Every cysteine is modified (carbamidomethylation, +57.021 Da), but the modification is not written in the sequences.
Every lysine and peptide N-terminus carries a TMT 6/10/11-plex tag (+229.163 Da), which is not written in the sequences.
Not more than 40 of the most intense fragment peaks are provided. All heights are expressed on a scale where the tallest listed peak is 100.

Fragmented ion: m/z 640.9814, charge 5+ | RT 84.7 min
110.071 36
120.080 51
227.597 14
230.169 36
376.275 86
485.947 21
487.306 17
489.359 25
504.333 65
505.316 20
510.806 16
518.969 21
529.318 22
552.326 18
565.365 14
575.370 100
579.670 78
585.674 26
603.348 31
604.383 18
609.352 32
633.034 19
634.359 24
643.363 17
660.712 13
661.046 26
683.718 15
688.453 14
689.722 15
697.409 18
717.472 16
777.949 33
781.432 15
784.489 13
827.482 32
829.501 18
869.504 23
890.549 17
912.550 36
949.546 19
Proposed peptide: VVHLLNDQHLGVVTAATSLITTLAQK (almost certain)
Calculated monoisotopic mass: 3199.8698 Da
Mass error: +0.2 ppm
Share of listed intensity explained: 55%
Cleavages seen: 14 of 25
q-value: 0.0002
Measured neutral mass: 3199.871 Da
Residues the ladder does not order: V1-H3, L4-D7, Q8-H9, L10-G11, T17-I20
Peak annotations: 376.275 = y1, 504.333 = y2, 575.370 = y3, 688.453 = y4, 890.549 = y6, 565.365 = b3, 510.806 = b7 2+, 643.363 = b9 2+, 485.947 = b11 3+, 777.949 = b12 2+, 518.969 = b12 3+, 827.482 = b13 2+, 585.674 = b14 3+, 609.352 = b15 3+, 633.034 = b16 3+, 487.306 = y2-NH3, 634.359 = b9-H2O 2+, 110.071 = H immonium, 230.169 = whole tag

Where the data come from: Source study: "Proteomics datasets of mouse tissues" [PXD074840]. The sample was sourced from Mus musculus. Sample conditions: strain: C57BL/6N; sex: male and female mixed in TMT set. Proteolytic enzyme: trypsin. For these measurements the instrument was Orbitrap Exploris 240 and fragmentation was done by HCD.